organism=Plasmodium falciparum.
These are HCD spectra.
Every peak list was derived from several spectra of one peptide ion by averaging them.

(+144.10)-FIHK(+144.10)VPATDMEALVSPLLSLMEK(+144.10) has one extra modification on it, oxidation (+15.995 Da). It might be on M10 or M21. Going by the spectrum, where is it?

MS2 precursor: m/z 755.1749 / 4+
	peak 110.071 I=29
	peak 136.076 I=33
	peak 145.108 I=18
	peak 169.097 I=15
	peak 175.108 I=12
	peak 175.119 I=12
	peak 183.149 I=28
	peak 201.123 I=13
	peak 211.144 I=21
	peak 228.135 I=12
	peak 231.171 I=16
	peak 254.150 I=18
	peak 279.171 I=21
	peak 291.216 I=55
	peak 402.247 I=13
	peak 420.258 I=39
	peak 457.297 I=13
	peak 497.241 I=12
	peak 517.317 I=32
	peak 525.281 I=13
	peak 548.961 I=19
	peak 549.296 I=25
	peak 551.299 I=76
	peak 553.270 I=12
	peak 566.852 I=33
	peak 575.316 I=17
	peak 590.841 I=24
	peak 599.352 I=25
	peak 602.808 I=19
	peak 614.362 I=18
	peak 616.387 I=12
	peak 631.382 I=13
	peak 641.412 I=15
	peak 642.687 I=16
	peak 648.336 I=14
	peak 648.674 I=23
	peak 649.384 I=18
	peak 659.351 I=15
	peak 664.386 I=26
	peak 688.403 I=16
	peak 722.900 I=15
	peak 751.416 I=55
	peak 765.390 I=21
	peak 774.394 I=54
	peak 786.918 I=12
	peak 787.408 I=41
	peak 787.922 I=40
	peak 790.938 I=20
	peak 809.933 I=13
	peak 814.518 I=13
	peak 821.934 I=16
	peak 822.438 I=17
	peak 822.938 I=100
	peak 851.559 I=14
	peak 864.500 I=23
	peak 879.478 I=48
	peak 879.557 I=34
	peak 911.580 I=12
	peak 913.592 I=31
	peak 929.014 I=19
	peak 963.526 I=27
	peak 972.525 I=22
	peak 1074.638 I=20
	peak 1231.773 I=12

The site of modification is M10; the peptide is (+144.10)-FIHK(+144.10)VPATDM(+15.99)EALVSPLLSLMEK(+144.10). Checked against y3 at 551.299, y5 at 751.416 and b12++ at 822.938: M10 fits, no fit for M21.

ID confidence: high, 99%
Explained peaks: 291.216 = y1 +K(+144.10); 420.258 = y2 +E; 551.299 = y3 +M; 664.386 = y4 +L; 751.416 = y5 +S; 864.500 = y6 +L; 1074.638 = y8 +PL; 814.518 = b4; 913.592 = b5 +V; 457.297 = b5++; 649.384 = b9++; 722.900 = b10++ +M(+15.99); 525.281 = b11+++ +E; 822.938 = b12++ +A; 548.961 = b12+++; 879.478 = b13++ +L; 929.014 = b14++ +V; 972.525 = b15++ +S; 402.247 = y2-H2O; 963.526 = b15-H2O++; 169.097 = PA internal; 183.149 = PL-CO internal; 201.123 = LS internal; 211.144 = PL internal; 110.071 = immonium H; 145.108 = intact tag; 549.296 = b12+++ M+1